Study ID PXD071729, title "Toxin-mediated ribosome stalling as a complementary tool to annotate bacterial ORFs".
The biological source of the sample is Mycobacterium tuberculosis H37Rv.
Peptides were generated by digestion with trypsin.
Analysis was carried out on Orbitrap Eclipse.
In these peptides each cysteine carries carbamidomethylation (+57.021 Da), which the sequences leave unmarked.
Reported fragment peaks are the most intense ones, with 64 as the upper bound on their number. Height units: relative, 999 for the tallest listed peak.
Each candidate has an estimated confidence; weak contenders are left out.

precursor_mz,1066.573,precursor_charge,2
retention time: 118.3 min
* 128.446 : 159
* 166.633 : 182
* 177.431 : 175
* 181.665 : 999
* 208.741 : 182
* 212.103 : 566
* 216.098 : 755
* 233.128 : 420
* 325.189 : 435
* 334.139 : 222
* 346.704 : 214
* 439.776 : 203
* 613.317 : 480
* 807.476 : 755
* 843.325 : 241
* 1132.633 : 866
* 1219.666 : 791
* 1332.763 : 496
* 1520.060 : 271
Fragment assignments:
int NP	212.103
b2	216.098
int PNL	325.189
y7	807.476
y10	1132.633
y11	1219.666
y12	1332.763
Top candidate: TNPYPNLLSPLDLGFTTLR [0.90]
Modifications: none; Chemical formula: C98H154N24O29; Share of listed intensity explained: 55%; Backbone bonds with an ion: 5 of 18